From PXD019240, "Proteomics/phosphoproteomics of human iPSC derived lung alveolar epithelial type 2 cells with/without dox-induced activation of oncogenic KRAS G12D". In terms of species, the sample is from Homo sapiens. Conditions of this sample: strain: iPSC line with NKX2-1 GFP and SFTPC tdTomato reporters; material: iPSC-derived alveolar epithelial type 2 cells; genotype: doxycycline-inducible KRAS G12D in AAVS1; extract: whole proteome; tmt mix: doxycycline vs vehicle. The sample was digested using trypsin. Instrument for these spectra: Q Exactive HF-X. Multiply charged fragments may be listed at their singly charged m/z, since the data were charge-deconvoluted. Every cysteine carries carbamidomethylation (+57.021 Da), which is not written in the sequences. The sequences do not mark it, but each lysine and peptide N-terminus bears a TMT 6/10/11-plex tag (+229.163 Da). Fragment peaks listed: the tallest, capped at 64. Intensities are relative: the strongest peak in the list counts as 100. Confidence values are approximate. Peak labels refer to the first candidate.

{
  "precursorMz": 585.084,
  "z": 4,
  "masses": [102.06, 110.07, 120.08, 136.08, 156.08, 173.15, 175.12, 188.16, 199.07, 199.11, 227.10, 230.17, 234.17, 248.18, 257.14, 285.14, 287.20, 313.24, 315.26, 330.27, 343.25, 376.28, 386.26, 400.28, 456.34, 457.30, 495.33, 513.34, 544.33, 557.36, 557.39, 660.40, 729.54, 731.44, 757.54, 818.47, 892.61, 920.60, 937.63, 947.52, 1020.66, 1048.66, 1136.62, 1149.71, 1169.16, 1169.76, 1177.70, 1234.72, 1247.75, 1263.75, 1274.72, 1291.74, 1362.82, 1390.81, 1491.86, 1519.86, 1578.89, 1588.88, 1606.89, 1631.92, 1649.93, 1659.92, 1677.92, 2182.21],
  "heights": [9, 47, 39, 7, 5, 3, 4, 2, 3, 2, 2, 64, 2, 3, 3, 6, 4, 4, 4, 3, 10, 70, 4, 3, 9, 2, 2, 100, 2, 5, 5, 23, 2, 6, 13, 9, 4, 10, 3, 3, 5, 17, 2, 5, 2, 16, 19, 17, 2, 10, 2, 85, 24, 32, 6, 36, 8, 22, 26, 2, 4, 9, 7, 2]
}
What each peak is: 376.28 (y1 +K) | 513.34 (y2 +H) | 660.40 (y3 +F) | 731.44 (y4 +A) | 818.47 (y5 +S) | 947.52 (y6 +E) | 287.20 (b1 +G) | 400.28 (b2 +L) | 757.54 (b3 +K) | 920.60 (b4 +Y) | 1048.66 (b5 +Q) | 1177.70 (b6 +E) | 1234.72 (b7 +G) | 1291.74 (b8 +G) | 1390.81 (b9 +V) | 1519.86 (b10 +E) | 1606.89 (b11 +S) | 1677.92 (b12 +A) | 495.33 (y2-H2O) | 1274.72 (b8-NH3) | 1588.88 (b11-H2O) | 1659.92 (b12-H2O) | 729.54 (a3) | 892.61 (a4) | 1020.66 (a5) | 1149.71 (a6) | 1263.75 (a8) | 1362.82 (a9) | 1491.86 (a10) | 1578.89 (a11) | 1649.93 (a12) | 1169.16 (precursor^2+) | 257.14 (internal FH-CO) | 285.14 (internal FH) | 102.06 (imm(E)) | 110.07 (imm(H)) | 120.08 (imm(F)) | 136.08 (imm(Y)) | 230.17 (intact tag)
Peptide candidates:
1. GLKYQEGGVESAFHK: high, 99%
Matched intensity: 88%
Backbone bonds with an ion: 14 of 14
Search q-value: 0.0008
Taxon: Homo sapiens
Order taken from the database: none